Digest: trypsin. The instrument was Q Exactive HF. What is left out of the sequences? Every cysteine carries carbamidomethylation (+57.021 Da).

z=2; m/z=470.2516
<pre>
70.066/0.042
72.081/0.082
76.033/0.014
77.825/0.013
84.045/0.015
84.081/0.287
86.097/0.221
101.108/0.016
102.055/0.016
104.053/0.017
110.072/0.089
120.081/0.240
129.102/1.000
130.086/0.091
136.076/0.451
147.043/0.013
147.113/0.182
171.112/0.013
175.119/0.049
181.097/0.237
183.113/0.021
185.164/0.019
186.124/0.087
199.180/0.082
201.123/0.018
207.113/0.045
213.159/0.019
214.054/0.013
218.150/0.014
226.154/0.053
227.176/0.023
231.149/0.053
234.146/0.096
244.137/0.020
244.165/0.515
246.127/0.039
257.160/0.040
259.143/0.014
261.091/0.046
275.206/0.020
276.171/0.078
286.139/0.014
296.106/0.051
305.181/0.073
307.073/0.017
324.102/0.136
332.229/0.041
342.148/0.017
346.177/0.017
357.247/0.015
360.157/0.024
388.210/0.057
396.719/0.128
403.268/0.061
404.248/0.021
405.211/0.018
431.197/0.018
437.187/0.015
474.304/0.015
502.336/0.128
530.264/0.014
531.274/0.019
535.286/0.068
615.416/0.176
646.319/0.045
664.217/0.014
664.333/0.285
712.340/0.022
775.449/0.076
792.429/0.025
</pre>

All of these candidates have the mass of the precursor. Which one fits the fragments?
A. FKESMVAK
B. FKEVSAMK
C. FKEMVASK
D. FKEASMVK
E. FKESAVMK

C, sequence FKEMVASK.

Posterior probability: 99%
Identified fragments: V immonium 72.081, E-H2O immonium 84.045, K-NH3 immonium 84.081, K immonium 101.108, E immonium 102.055, M immonium 104.053, F immonium 120.081, y1-H2O+ 129.102, y1-NH3+ 130.086, y1+ 147.113, y2+ 234.146, b2-NH3+ 259.143, b2+ 276.171, y3+ 305.181, EMV-H2O internal 342.148, EMV internal 360.157, y7-NH3++ 388.210, y7++ 396.719, y4+ 404.248, b3+ 405.211, EMVA internal 431.197, y5+ 535.286, y6-H2O+ 646.319, y6+ 664.333, y7+ 792.429